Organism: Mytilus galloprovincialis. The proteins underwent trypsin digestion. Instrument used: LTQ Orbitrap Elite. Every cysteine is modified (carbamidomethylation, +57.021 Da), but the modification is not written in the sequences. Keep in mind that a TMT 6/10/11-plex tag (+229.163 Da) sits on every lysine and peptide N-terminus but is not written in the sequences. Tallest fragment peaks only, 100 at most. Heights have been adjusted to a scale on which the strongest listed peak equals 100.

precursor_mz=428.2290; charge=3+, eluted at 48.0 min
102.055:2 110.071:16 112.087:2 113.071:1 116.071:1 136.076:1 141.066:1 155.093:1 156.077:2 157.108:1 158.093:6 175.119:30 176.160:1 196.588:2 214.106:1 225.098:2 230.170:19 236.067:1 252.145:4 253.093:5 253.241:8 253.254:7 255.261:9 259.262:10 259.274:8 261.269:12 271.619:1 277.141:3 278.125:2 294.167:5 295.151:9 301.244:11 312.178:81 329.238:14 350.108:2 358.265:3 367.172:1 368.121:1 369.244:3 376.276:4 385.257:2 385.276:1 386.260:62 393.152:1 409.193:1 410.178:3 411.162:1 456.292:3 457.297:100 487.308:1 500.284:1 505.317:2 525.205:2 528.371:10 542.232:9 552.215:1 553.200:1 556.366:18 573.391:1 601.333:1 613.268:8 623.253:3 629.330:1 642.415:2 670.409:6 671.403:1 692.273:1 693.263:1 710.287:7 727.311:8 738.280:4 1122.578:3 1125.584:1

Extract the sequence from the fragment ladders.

The precursor, m/z 428.2290 with charge state 3+, has neutral mass 1281.665 Da.

y fragments, read from the C-terminus, starting with one water and one proton (19.018):
y1 175.119: +156.101 = R
y2 312.178: +137.059 = H
y4 542.232: +230.054 = maybe D + D
y5 613.268: +71.036 = A
y6 727.311: +114.043 = N
The gap from the last y ion to the whole peptide (MH+) is 555.36, which corresponds to unidentified residues

Stepping through the b ions from the N-terminus, beginning from a proton (1.007):
b1 329.238: +328.231 = V with the terminal +229.16
b2 386.260: +57.022 = G
b3 457.297: +71.037 = A
b4 556.366: +99.069 = V
b5 670.409: +114.043 = N

Sequence with mass gaps: VGAVNA[230.054 Da]HR.

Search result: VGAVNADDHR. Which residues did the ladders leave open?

230.054 Da is DD, whose residues add up to 230.054.
The whole peptide comes to 1281.663 Da, against 1281.665 measured.

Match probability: 99%
Assignments: 110.071: imm H, 112.087: imm R-NH3, 157.108: y1-H2O, 158.093: y1-NH3, 175.119: y1, 214.106: y3++, 225.098: internal DH-CO, 230.170: tag ion, 253.093: internal DH, 271.619: y4++, 294.167: y2-H2O, 295.151: y2-NH3, 301.244: a1, 312.178: y2, 329.238: b1, 358.265: a2, 368.121: internal DDH, 386.260: b2, 409.193: y3-H2O, 410.178: y3-NH3, 457.297: b3, 525.205: y4-NH3, 528.371: a4, 542.232: y4, 556.366: b4, 613.268: y5, 642.415: a5, 670.409: b5, 710.287: y6-NH3, 727.311: y6